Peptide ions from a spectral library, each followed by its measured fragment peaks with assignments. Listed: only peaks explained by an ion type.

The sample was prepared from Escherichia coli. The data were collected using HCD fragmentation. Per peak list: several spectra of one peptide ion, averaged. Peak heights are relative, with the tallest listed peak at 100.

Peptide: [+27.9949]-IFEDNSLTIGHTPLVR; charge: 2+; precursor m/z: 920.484
120.081	100	imm(F)
158.092	6	y1-NH3
171.113	10	internal-IG
175.119	42	y1
187.144	3	internal-LT-CO
197.128	4	internal-LT-H2O
201.124	3	internal-SL
202.083	5	internal-NS
211.144	4	internal-PL
215.139	5	internal-LT
271.144	4	b2-H2O
274.188	5	y2
277.118	20	internal-FE
289.155	45	b2
299.099	4	internal-DNS-H2O
317.109	5	internal-DNS
341.108	5	internal-EDN-H2O
359.121	5	internal-EDN
392.146	12	internal-FED
418.198	22	b3
467.297	7	y4-NH3
484.324	56	y4
515.213	9	b4-H2O
533.224	11	b4
568.352	3	y5-NH3
585.375	26	y5
629.258	6	b5-H2O
647.268	5	b5
716.288	23	b6-H2O
734.299	23	b6
761.444	6	y7-H2O
779.453	79	y7
829.377	5	b7-H2O
892.535	34	y8
911.481	5	parent-H2O++
911.977	8	parent-NH3++
930.425	5	b8-H2O
931.414	4	b8-NH3
993.586	63	y9
1106.674	22	y10
1193.709	18	y11
1307.746	9	y12
1422.773	10	y13
Assignment confidence: very high

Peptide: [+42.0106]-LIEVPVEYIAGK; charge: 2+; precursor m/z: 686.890
128.107	69	a1
129.102	7	y1-H2O
136.076	8	imm(Y)
147.113	5	y1
169.133	9	internal-VP-CO
197.129	8	internal-VP
204.135	5	y2
241.191	88	a2
242.150	2	internal-IAG
243.134	8	internal-IE
251.176	11	b2-H2O
269.186	54	b2
275.172	6	y3
326.172	13	internal-EVP
342.201	3	internal-IEV
388.256	9	y4
398.228	78	b3
438.745	11	y8++
489.234	20	internal-PVEY
497.298	5	b4
551.317	9	y5
602.318	11	internal-PVEYI
673.357	8	internal-PVEYIA
680.359	8	y6
779.423	4	y7
876.482	100	y8
975.551	17	y9
1086.587	7	y10-H2O
1104.594	38	y10
Assignment confidence: very high

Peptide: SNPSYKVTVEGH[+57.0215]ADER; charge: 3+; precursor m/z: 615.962
102.055	9	imm(E)
110.072	41	imm(H)
112.087	4	imm(R-NH3)
136.076	44	imm(Y)
158.093	3	y1-NH3
174.087	4	a2
175.119	43	y1
184.072	4	b2-H2O
185.056	12	b2-NH3
202.082	27	b2
287.135	4	y2-NH3
304.161	100	y2
330.145	13	internal-PSY-H2O
342.657	10	y5++
348.155	9	internal-PSY
368.155	3	b4-H2O
369.140	3	b4-NH3
371.168	4	y6++
419.187	3	y3
428.287	3	internal-KVTV
438.173	9	internal-GH[+57.0215]AD
476.251	9	internal-PSYK
485.223	4	y8++
490.223	16	y4
684.302	4	y5
741.327	30	y6
870.370	34	y7
969.435	14	y8
1070.486	38	y9
1169.548	12	y10
Assignment confidence: very high

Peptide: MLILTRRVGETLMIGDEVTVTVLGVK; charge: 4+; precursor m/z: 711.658
102.056	8	imm(E)
129.103	7	y1-H2O
130.086	3	y1-NH3
147.113	8	y1
173.056	6	internal-GD
229.119	3	internal-EV
245.077	10	internal-DE
246.181	2	y2
302.098	9	internal-GDE
303.203	14	y3
387.187	3	internal-VGET
415.183	7	internal-IGDE
416.287	12	y4
442.240	7	internal-RVGE
515.356	9	y5
616.403	36	y6
715.472	33	y7
816.520	100	y8
915.588	31	y9
1044.630	11	y10
1159.654	16	y11
1198.666	4	y12-H2O
1216.682	22	y12
1329.771	8	y13
Assignment confidence: very high